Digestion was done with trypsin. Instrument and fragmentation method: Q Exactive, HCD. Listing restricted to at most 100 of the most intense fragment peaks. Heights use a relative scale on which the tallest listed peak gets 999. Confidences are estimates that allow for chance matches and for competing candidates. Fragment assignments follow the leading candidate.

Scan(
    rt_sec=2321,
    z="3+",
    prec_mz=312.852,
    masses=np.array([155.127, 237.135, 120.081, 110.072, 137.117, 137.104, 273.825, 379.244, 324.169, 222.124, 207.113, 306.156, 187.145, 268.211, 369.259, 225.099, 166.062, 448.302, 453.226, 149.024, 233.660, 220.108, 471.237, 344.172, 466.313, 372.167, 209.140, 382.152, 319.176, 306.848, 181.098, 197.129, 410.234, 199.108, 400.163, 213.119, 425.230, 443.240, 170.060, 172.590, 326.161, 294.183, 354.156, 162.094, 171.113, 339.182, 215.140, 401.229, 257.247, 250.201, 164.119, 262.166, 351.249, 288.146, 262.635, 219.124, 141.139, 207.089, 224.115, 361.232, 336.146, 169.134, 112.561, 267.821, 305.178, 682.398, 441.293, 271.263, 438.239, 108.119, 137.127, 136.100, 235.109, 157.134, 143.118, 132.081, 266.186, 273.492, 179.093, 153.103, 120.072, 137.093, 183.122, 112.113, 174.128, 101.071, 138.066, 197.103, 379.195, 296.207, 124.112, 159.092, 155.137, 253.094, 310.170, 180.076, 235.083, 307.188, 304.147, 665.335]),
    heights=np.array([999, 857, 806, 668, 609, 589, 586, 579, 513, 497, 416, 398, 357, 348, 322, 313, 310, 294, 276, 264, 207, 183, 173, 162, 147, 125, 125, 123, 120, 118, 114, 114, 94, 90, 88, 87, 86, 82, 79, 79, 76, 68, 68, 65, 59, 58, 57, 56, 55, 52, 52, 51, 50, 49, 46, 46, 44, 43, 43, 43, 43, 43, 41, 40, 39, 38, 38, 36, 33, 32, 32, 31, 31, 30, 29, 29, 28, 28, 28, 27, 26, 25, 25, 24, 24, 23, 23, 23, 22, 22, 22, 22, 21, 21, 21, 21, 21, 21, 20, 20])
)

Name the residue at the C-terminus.
Lysine, K.

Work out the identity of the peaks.
- y1, 155.127
- b2, 237.135
- F immonium, 120.081
- H immonium, 110.072
- y1-18, 137.117
- b3, 324.169
- int SF-28, 207.113
- b3-18, 306.156
- int TL-28, 187.145
- y2, 268.211
- y3, 369.259
- int HS, 225.099
- y4-18, 448.302
- b4-18, 453.226
- y4(2+), 233.660
- b4, 471.237
- y4, 466.313
- int HSF, 372.167
- a2, 209.140
- precursor-18(3+), 306.848
- int PT-18, 181.098
- int TL-18, 197.129
- y7-18(2+), 410.234
- int PT, 199.108
- a4, 443.240
- int HSF-18, 354.156
- int PT-28, 171.113
- int TL, 215.140
- y2-18, 250.201
- y3-18, 351.249
- b2-18, 219.124
- int HS-18, 207.089
- y6-18, 682.398
- int SF, 235.109
- int HS-28, 197.103

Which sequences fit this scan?
#1 VHSFPTLK[Label:13C(6)15N(2)] - firm, 99%

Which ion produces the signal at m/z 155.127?
The ion observed at m/z 155.127 is y1. It represents the last residue (K), charge 1+.

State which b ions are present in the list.
b2, b3 and b4.

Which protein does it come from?
Protein disulfide-isomerase (P4HB, P07237), residues 437 to 444.